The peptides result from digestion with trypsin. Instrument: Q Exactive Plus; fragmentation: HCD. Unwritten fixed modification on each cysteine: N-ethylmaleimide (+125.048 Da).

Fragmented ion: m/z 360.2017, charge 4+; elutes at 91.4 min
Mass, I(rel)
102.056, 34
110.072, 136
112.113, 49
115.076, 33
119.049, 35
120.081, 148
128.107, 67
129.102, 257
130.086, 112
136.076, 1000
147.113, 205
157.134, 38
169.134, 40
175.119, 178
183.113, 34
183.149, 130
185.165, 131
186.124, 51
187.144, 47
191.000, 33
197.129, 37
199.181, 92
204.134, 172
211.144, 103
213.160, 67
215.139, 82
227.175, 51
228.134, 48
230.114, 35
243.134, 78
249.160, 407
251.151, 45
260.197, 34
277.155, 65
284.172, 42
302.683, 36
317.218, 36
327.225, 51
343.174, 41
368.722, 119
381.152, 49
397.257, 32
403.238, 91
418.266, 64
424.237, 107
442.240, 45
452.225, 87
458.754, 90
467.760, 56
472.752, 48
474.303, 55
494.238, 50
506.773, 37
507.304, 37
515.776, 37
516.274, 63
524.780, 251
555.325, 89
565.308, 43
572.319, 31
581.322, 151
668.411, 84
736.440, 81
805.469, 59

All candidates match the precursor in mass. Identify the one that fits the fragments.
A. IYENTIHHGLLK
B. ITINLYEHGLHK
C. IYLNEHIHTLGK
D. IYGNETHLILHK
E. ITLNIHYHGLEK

The answer is C. Match counts for b and y ions: 6 for A, 5 for B, 13 for C, 6 for D and 3 for E.

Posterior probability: 99%
Matched peaks:
* 102.056 = imm E
* 110.072 = imm H
* 129.102 = y1-H2O
* 130.086 = y1-NH3
* 136.076 = imm Y
* 147.113 = y1
* 186.124 = y2-H2O
* 187.144 = TL-CO internal
* 197.129 = TL-H2O internal
* 204.134 = y2
* 215.139 = TL internal
* 228.134 = LN internal
* 249.160 = a2
* 251.151 = HI internal
* 277.155 = b2
* 317.218 = y3
* 381.152 = NEH internal
* 403.238 = y7(2+)
* 418.266 = y4
* 442.240 = b7(2+)
* 458.754 = y8-H2O(2+)
* 467.760 = y8(2+)
* 494.238 = LNEH internal
* 515.776 = y9-H2O(2+)
* 524.780 = y9(2+)
* 555.325 = y5
* 572.319 = y10-H2O(2+)
* 581.322 = y10(2+)
* 668.411 = y6
* 805.469 = y7